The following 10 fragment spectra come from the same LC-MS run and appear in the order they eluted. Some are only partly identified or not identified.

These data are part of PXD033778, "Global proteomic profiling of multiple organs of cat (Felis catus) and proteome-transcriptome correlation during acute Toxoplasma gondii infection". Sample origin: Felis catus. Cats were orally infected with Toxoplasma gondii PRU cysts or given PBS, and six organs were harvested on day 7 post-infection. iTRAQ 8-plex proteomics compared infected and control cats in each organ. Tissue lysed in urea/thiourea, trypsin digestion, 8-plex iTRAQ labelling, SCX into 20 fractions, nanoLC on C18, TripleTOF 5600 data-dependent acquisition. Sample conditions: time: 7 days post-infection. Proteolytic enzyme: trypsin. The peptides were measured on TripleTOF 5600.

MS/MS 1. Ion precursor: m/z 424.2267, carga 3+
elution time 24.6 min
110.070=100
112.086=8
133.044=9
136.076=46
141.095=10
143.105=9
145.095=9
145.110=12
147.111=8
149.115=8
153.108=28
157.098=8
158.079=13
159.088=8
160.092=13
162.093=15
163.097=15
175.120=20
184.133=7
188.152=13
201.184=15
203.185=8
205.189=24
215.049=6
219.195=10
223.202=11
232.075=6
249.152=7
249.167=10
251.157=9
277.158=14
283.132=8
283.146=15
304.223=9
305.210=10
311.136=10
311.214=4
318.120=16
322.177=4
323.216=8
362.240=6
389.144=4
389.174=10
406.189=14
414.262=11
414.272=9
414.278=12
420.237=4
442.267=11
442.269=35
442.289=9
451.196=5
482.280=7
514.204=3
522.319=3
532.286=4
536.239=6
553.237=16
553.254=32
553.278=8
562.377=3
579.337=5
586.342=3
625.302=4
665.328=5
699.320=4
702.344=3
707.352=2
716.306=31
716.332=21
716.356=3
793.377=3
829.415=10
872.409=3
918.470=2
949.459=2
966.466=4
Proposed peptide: (itraq8)-HLYFAC(cam)R (0.70)
Assigned peaks: 110.070 = H immonium | 112.086 = R-NH3 immonium | 133.044 = C(cam) immonium | 136.076 = Y immonium | 175.120 = y1 | 318.120 = y2-NH3 | 406.189 = y3 | 414.278 = a1 | 442.269 = b1 | 536.239 = y4-NH3 | 553.254 = y4 | 716.306 = y5 | 829.415 = y6

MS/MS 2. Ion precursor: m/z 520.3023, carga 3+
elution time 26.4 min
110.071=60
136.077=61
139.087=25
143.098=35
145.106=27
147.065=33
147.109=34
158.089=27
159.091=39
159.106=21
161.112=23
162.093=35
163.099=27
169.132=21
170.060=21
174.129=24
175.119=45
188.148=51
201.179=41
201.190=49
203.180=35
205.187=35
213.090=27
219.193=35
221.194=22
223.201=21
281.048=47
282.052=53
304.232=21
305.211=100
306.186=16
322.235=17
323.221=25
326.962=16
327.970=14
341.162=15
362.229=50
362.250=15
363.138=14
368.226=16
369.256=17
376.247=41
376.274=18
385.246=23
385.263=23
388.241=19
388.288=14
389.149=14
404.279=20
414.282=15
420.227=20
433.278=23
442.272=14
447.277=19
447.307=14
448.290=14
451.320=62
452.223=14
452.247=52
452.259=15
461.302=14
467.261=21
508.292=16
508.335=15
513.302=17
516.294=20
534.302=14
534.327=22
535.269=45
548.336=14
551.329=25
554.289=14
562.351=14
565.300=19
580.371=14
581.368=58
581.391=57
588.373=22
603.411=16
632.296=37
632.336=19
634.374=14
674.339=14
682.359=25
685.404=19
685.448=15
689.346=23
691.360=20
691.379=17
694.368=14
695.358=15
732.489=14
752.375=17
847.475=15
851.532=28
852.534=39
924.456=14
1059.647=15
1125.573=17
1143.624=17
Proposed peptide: unknown

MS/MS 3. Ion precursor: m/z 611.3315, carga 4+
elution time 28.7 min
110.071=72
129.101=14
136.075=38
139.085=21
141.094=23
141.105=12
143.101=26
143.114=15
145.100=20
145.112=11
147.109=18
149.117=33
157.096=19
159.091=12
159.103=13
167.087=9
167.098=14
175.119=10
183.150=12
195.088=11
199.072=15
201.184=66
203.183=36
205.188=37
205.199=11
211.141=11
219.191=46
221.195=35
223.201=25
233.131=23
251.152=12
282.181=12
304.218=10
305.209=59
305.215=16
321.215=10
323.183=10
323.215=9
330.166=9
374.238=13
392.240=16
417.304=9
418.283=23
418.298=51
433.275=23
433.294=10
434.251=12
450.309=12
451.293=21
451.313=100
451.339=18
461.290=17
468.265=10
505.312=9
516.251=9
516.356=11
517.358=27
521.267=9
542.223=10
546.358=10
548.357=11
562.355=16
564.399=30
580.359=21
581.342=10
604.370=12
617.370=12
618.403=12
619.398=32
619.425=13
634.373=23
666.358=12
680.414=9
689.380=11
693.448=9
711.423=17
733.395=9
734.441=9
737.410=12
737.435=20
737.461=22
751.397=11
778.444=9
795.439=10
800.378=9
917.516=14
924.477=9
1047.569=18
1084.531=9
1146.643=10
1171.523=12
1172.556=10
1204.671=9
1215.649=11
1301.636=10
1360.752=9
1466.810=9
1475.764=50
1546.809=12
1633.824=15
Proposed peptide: none found

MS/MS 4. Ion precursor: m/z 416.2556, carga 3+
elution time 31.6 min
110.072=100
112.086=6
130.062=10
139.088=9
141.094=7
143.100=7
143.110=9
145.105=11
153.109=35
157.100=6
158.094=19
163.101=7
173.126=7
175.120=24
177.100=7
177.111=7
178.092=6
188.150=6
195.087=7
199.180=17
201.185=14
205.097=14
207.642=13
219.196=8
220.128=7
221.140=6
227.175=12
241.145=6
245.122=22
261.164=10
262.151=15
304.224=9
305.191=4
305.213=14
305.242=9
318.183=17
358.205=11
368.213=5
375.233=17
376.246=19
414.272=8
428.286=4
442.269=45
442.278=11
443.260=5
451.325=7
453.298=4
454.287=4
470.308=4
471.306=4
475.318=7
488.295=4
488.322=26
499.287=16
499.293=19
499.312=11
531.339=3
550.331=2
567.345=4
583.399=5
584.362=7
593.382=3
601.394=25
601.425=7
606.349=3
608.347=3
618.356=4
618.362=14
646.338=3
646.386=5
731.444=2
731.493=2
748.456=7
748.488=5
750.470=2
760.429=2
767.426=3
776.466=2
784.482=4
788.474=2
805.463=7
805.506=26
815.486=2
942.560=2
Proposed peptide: (itraq8)-HGFLILSR (0.95)
PTMs: an iTRAQ 8-plex tag on the N-terminus | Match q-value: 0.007 | Order not shown by the fragments: none
Assigned peaks: 110.072 = H immonium | 112.086 = R-NH3 immonium | 158.094 = y1-NH3 | 175.120 = y1 | 199.180 = internal LI-CO | 205.097 = internal GF | 227.175 = internal LI | 241.145 = b2-H2O^2 | 245.122 = y2-NH3 | 262.151 = y2 | 305.213 = cleaved tag | 318.183 = internal GFL | 358.205 = y3-NH3 | 375.233 = y3 | 414.272 = a1 | 442.269 = b1 | 470.308 = y4-H2O | 471.306 = a2 | 488.322 = y4 | 499.293 = b2 | 583.399 = y5-H2O | 601.394 = y5 | 618.362 = a3 | 731.444 = y6-NH3 | 788.474 = y7-NH3 | 805.506 = y7

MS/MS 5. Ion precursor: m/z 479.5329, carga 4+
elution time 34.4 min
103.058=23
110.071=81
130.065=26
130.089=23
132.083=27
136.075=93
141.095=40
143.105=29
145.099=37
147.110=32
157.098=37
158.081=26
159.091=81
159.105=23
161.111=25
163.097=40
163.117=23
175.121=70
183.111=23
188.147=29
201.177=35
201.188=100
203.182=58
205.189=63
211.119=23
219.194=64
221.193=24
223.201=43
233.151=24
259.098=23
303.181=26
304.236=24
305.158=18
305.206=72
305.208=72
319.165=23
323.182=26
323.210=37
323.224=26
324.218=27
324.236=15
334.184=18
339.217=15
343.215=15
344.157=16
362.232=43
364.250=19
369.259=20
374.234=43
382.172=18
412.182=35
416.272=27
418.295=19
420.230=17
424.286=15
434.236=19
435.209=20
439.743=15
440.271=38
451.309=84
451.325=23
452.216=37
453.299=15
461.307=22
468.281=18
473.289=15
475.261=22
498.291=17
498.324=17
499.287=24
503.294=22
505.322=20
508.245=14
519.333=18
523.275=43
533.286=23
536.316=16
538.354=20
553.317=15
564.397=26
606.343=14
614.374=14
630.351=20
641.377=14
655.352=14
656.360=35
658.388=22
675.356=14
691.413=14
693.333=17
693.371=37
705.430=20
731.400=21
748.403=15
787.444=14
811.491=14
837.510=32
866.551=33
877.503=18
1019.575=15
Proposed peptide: not identified

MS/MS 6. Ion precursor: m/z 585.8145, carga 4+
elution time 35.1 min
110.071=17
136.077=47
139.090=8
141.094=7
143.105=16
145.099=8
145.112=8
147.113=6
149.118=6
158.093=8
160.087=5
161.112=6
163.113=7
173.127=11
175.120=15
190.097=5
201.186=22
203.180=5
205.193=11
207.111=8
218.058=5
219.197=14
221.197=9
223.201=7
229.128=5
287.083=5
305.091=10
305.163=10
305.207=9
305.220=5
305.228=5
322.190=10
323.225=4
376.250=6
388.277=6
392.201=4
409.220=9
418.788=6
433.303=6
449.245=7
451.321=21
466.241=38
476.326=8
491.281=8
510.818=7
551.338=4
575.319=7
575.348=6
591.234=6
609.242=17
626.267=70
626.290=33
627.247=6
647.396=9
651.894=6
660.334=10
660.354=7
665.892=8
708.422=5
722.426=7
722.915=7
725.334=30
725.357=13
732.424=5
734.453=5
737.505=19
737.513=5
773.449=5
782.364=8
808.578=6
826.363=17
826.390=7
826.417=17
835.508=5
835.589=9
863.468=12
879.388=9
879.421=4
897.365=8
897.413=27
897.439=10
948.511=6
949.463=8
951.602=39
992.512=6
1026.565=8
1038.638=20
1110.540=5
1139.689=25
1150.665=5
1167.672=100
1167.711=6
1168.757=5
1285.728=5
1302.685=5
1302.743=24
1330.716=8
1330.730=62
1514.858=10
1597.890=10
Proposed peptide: no reliable match

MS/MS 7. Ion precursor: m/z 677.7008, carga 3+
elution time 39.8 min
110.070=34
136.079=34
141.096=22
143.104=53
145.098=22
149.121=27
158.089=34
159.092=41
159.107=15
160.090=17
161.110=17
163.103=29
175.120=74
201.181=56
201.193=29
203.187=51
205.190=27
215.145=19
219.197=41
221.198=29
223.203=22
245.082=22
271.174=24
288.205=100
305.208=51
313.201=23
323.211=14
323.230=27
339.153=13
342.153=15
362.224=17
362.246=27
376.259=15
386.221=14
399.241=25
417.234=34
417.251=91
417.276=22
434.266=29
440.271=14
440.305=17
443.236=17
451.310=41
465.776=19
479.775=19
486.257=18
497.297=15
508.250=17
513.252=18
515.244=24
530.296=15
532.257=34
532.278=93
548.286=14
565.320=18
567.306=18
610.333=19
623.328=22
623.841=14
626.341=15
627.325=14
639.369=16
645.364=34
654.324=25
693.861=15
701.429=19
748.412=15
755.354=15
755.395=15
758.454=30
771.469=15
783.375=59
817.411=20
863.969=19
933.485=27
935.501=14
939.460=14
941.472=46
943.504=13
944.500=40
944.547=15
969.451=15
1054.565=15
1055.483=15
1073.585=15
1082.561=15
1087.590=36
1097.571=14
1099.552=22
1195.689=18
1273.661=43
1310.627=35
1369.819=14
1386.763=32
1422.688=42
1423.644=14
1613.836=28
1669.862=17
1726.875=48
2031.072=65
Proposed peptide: unknown

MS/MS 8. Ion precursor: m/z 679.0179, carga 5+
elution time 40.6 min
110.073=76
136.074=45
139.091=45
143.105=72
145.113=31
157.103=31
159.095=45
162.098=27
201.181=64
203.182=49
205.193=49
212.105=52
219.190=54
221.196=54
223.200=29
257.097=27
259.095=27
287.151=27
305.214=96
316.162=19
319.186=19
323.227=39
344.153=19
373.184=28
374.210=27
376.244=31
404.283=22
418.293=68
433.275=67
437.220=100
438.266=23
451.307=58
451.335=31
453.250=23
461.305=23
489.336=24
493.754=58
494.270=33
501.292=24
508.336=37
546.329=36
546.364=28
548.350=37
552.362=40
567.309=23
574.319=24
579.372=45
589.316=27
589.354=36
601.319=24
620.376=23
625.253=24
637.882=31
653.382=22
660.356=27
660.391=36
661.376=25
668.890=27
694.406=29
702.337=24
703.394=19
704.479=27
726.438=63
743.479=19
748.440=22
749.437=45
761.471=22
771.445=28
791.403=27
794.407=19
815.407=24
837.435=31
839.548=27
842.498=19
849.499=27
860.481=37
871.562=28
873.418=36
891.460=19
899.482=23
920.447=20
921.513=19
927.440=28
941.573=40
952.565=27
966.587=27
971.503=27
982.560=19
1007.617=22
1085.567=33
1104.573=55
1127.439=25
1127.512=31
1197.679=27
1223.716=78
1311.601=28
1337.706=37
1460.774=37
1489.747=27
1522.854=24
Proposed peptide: unassigned

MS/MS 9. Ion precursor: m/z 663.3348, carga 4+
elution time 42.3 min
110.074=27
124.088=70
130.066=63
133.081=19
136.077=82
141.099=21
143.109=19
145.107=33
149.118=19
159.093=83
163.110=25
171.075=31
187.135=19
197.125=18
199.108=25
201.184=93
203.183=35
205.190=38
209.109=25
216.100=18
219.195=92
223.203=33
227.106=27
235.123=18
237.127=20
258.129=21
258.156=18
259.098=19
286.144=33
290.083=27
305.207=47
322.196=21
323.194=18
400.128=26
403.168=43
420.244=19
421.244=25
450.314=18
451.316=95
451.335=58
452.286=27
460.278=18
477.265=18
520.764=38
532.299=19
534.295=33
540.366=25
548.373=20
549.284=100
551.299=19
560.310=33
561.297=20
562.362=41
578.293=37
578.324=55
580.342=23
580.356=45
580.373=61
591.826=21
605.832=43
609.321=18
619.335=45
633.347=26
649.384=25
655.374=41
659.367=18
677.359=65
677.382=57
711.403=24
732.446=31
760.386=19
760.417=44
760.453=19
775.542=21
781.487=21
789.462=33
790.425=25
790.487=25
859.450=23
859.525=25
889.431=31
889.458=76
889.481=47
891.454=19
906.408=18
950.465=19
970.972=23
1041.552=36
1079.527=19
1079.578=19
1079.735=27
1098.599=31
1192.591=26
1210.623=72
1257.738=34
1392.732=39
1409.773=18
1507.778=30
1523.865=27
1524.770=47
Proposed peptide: unidentified

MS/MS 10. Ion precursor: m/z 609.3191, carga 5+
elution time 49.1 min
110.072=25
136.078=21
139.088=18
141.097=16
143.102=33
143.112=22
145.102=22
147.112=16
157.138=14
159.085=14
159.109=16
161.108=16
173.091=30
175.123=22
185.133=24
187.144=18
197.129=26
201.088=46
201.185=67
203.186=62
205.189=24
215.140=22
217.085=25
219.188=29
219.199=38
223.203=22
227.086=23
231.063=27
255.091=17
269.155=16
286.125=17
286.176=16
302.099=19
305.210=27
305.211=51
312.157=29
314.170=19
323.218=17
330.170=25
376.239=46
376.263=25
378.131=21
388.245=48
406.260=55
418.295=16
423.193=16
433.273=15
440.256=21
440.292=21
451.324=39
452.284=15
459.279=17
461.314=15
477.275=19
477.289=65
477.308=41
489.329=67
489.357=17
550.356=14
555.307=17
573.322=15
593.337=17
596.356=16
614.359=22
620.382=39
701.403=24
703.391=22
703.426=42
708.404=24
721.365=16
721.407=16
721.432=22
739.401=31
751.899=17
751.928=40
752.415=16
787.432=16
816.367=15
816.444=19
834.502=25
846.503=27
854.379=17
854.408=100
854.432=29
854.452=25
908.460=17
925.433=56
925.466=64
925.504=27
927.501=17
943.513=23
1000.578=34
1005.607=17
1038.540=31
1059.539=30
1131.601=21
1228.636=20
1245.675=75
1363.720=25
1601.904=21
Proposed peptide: no reliable match